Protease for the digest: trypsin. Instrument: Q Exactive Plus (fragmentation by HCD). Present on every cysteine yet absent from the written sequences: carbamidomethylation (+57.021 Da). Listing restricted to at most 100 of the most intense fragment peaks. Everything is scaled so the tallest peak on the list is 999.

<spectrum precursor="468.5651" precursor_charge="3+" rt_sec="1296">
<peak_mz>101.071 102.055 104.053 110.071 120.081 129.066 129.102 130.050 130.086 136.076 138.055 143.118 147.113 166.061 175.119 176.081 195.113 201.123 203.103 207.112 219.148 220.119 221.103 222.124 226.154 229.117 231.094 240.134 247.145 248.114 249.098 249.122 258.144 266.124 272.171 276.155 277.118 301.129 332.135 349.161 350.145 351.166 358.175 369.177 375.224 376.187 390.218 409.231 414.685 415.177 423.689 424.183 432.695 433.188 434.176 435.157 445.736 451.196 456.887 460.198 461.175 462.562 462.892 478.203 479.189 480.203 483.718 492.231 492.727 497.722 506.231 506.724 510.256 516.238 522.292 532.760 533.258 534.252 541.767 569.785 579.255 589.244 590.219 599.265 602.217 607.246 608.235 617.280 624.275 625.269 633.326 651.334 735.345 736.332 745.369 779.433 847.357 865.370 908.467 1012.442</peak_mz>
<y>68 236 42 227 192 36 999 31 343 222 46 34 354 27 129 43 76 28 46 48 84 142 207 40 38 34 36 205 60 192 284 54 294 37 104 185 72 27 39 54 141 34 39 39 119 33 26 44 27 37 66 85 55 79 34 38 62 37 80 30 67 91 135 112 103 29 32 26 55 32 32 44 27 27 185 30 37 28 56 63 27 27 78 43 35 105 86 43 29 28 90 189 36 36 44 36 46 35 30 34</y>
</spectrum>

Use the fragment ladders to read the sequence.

The precursor ion (m/z 468.5651, charge 3+) has a neutral mass of 1402.673 Da.

y series, C-terminal residue first, counted from water plus a proton (19.018):
y1 147.113: +128.095 = K
y2 276.155: +129.042 = E
y3 375.224: +99.069 = V
y4 522.292: +147.068 = F
y5 651.334: +129.042 = E
y6 779.433: +128.099 = K
y7 908.467: +129.034 = E
Intact peptide (MH+) less the final y ion: 495.21 = an unresolved gap

These singly charged ions give only part of the sequence: [495.21 Da]EKEFVEK.

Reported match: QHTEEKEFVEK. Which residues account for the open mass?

495.21: QHTE, 495.208 by calculation
Peptide mass: 1402.673 Da (calculated).

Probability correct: 99%
Assigned peaks:
- 147.113: y1
- 276.155: y2
- 375.224: y3
- 522.292: y4
- 651.334: y5
- 779.433: y6
- 390.218: y6++
- 908.467: y7
- 569.785: y9++
- 266.124: b2
- 129.102: y1-H2O
- 130.086: y1-NH3
- 258.144: y2-H2O
- 633.326: y5-H2O
- 445.736: y7-H2O++
- 510.256: y8-H2O++
- 248.114: b2-H2O
- 249.098: b2-NH3
- 349.161: b3-H2O
- 350.145: b3-NH3
- 478.203: b4-H2O
- 479.189: b4-NH3
- 607.246: b5-H2O
- 608.235: b5-NH3
- 735.345: b6-H2O
- 736.332: b6-NH3
- 865.370: b7-NH3
- 432.695: b7-H2O++
- 433.188: b7-NH3++
- 1012.442: b8-NH3
- 506.231: b8-H2O++
- 506.724: b8-NH3++
- 101.071: a1
- 462.562: parent-H2O+++
- 462.892: parent-NH3+++
- 201.123: internal VE-CO
- 219.148: internal FV-CO
- 229.117: internal VE
- 247.145: internal FV
- 249.122: internal EF-CO
- 277.118: internal EF
- 358.175: internal EFV-H2O
- 376.187: internal EFV
- 534.252: internal EKEF
- 102.055: imm(E)
- 110.071: imm(H)
- 120.081: imm(F)